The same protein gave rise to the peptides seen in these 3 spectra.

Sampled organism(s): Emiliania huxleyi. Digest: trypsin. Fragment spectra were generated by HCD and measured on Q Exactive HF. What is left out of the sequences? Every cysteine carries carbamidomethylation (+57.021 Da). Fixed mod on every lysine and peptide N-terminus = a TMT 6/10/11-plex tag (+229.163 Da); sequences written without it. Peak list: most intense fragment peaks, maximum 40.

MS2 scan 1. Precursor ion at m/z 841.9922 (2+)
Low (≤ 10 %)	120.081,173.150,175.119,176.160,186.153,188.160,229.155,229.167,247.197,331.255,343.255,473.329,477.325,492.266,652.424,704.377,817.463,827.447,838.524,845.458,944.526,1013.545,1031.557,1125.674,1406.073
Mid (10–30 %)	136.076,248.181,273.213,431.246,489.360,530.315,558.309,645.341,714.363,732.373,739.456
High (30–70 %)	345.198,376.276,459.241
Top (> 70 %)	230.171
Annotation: y1 at 376.276, y2 at 489.360, y3 at 652.424, y4 at 739.456, y5 at 838.524, y8 at 1125.674, b1 at 345.198, b2 at 459.241, b3 at 558.309, b4 at 645.341, b5 at 732.373, b6 at 845.458, b7 at 944.526, b8 at 1031.557, b5-18 at 714.363, b6-18 at 827.447, b8-18 at 1013.545, a2 at 431.246, a3 at 530.315, a5 at 704.377, a6 at 817.463, Imm-Y at 136.076, intact tag at 230.171
Shortlist:
1. DNVSSLVSYLK | very high, 99%

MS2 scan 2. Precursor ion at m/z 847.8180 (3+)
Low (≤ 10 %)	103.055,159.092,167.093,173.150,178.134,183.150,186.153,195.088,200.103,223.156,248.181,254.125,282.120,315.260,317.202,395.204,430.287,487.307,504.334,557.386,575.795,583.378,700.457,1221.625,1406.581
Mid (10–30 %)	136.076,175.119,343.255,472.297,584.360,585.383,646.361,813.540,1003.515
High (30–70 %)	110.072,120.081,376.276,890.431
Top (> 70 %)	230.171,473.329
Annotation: y1 at 376.276, y2 at 473.329, y4 at 700.457, y5 at 813.540, b1 at 317.202, b2 at 430.287, b4 at 646.361, b6 at 890.431, b7 at 1003.515, b9 at 1221.625, y3-18 at 583.378, y3-17 at 584.360, int. GH-28 at 167.093, int. GH at 195.088, int. SGH at 282.120, int. ISGH at 395.204, Imm-H at 110.072, Imm-F at 120.081, intact tag at 230.171
Shortlist:
1. SLTDEDLFAISGHILVQPK | very high, 99%

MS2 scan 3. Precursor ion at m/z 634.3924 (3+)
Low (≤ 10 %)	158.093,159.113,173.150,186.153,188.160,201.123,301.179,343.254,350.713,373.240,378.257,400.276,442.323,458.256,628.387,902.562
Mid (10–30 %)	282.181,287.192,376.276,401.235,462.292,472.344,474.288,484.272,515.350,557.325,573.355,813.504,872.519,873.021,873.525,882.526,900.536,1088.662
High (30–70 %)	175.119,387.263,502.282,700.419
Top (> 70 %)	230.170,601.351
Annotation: y1 at 175.119, y4(2+) at 387.263, y5 at 902.562, y7 at 1088.662, b1 at 287.192, b2 at 401.235, b3 at 502.282, b4 at 601.351, b5 at 700.419, b6 at 813.504, b7 at 900.536, y1-17 at 158.093, y2-17 at 515.350, b3-18 at 484.272, b7-18 at 882.526, a2 at 373.240, a3 at 474.288, a4 at 573.355, p-18(3+) at 628.387, int. TV at 201.123, intact tag at 230.170
Shortlist:
1. GNTVVLSVEQIKR | very high, 99%

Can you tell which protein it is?
Photosystem II extrinsic protein V (psbV, Q4G368).

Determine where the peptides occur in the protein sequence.
GNTVVLSVEQIKR (43-55), DNVSSLVSYLK (94-104), SLTDEDLFAISGHILVQPK (133-151).

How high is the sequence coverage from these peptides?
Coverage by residue: 43 of 164 (26%).